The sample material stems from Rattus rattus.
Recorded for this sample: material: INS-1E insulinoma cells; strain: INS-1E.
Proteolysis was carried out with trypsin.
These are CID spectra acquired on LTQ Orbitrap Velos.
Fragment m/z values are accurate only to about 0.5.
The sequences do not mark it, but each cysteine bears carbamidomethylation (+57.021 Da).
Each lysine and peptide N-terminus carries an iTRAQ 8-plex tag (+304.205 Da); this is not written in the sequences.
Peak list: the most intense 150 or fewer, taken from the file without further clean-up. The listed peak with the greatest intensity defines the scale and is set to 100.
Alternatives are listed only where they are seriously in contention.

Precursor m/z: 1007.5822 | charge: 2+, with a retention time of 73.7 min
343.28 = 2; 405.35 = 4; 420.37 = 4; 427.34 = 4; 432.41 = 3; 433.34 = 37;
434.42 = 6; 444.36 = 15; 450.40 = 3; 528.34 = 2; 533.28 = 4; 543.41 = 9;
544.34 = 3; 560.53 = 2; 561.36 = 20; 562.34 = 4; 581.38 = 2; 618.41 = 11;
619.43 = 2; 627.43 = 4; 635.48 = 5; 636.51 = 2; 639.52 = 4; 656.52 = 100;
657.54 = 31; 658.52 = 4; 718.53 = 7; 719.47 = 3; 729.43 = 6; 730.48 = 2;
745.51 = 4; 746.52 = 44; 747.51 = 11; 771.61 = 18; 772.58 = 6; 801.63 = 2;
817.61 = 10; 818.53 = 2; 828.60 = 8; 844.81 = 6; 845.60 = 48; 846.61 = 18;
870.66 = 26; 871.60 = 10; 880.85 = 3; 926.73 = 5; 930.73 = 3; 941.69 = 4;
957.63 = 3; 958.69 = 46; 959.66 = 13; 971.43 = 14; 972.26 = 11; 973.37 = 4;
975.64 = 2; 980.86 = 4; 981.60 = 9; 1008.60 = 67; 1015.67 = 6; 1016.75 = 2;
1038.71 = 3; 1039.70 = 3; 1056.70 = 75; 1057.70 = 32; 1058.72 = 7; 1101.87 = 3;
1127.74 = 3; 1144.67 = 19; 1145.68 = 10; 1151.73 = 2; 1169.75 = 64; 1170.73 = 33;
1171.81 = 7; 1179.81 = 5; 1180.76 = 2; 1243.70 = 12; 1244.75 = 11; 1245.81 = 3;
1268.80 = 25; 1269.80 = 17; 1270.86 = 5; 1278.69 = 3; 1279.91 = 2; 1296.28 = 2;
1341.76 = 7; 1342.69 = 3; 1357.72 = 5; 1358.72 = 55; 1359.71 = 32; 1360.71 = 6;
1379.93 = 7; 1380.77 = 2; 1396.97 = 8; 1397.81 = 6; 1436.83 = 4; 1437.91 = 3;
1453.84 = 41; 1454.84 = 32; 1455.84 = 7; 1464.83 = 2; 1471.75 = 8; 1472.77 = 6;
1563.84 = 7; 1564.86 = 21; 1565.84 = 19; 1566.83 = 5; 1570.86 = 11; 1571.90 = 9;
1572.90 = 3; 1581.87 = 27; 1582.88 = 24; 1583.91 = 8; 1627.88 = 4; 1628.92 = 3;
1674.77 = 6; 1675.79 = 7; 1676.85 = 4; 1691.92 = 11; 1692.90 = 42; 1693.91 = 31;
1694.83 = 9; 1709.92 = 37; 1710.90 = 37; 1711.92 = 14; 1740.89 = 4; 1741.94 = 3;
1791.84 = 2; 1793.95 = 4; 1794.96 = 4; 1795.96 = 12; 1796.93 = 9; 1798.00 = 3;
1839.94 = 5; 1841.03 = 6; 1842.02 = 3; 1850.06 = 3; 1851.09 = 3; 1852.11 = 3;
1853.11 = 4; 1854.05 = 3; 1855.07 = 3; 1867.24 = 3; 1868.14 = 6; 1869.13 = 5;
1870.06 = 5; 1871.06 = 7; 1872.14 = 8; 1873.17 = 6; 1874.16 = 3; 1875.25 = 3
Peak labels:
a1 405.35
b1 433.34
b1 isotope 434.42
y4 444.36
y5 or b2-H2O 543.41
b2 561.36
b2 isotope 562.34
b3 618.41
b3 isotope 619.43
y6-NH3 639.52
y6 656.52
y6 isotope 657.54
b4-NH3 729.43
b4-NH3 isotope 730.48
b4 746.52
b4 isotope 747.51
y7 771.61
y7 isotope 772.58
a5 817.61
b5-NH3 828.60
b5 845.60
b5 isotope 846.61
y8 870.66
y8 isotope 871.60
a6 930.73
b6-NH3 941.69
b6 958.69
b6 isotope 959.66
y9-H2O 981.60
b7 1015.67
b7 isotope 1016.75
y10-H2O 1038.71
y10 1056.70
y10 isotope 1057.70
b8-NH3 1127.74
b8 1144.67
b8 isotope 1145.68
y11-H2O 1151.73
y11 1169.75
y11 isotope 1170.73
b9 1243.70
b9 isotope 1244.75
y12 1268.80
y12 isotope 1269.80
b10-NH3 1341.76
b10-NH3 isotope 1342.69
b10 1358.72
b10 isotope 1359.71
y13-NH3 1379.93
y13-NH3 isotope 1380.77
y13 1396.97
y13 isotope 1397.81
y14-NH3 1436.83
y14-NH3 isotope 1437.91
y14 1453.84
y14 isotope 1454.84
b11 1471.75
b11 isotope 1472.77
y15-NH3 1564.86
y15-NH3 isotope 1565.84
b12 1570.86
b12 isotope 1571.90
y15 1581.87
y15 isotope 1582.88
b13 1627.88
b13 isotope 1628.92
Ranking:
#1 QQGQVLGEVDLVGIVR [confident, 99%]
Error: -1.3 ppm
Backbone bonds with an ion: 13 of 15
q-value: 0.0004
Measured neutral mass: 2013.150 Da
Residues whose order the peaks leave open: I14-R16